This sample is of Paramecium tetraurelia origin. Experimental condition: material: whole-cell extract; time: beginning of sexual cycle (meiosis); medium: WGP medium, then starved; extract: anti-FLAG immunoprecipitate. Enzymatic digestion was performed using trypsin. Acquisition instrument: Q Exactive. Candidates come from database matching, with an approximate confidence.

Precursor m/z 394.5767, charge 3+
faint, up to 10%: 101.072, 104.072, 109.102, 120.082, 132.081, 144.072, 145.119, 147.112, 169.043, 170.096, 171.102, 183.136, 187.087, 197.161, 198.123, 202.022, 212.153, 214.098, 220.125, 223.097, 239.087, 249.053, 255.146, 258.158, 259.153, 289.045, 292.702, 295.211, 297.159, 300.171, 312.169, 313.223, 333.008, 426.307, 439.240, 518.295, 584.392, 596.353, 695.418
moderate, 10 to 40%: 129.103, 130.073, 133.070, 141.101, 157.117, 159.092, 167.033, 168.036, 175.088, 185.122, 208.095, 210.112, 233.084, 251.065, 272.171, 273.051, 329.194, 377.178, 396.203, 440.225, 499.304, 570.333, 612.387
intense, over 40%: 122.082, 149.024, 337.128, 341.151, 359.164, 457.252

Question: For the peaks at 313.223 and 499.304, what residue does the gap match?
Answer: The distance between the peaks is 186.081, which fits the residue mass of tryptophan (W), 186.079.

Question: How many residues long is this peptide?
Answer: 10 residues long.

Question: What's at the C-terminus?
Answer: Arginine, symbol R.

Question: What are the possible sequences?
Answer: KALWLLQGPR
Confidence: very high, 99%

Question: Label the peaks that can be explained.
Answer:
* 101.072 = immonium Q
* 157.117 = b3²⁺
* 159.092 = immonium W
* 255.146 = y2-NH3
* 272.171 = y2
* 295.211 = b3-H2O
* 312.169 = y3-NH3
* 313.223 = b3
* 329.194 = y3
* 439.240 = y4-H2O
* 440.225 = y4-NH3
* 457.252 = y4
* 499.304 = b4
* 570.333 = y5
* 584.392 = a5
* 612.387 = b5

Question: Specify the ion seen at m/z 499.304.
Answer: At m/z 499.304: b4, corresponding to the first 4 residues (KALW), charge 1+.